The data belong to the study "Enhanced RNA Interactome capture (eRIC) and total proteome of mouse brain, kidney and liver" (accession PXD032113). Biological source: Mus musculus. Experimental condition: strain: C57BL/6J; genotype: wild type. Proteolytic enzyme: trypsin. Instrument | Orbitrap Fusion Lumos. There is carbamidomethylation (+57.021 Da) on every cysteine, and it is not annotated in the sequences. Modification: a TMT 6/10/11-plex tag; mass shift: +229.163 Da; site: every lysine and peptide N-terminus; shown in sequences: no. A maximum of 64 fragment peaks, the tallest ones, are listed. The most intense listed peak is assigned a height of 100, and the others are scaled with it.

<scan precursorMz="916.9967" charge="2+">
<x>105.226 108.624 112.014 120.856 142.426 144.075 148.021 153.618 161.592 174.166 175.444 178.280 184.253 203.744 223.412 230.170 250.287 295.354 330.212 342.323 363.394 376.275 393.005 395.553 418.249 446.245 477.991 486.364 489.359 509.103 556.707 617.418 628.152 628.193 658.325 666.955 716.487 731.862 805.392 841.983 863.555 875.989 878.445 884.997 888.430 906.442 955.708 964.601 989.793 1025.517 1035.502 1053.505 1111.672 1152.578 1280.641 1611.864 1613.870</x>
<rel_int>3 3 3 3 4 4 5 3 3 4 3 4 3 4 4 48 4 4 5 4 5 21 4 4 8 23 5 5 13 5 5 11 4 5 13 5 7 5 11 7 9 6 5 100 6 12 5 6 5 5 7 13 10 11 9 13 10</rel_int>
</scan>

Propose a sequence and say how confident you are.
TDM[Oxidation]EFTFVQLK
Confidence: confident, 99%
Close rivals: none close

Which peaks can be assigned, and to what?
whole tag (230.170); y1 (376.275); a2 (418.249); b2 (446.245); y2 (489.359); y3 (617.418); b4-CH4SO (658.325); y4 (716.487); b5-CH4SO (805.392); y5 (863.555); p-CH4SO++ (884.997); b6-CH4SO (906.442); y6 (964.601); b7-CH4SO (1053.505); y7 (1111.672); b8-CH4SO (1152.578); b9-CH4SO (1280.641)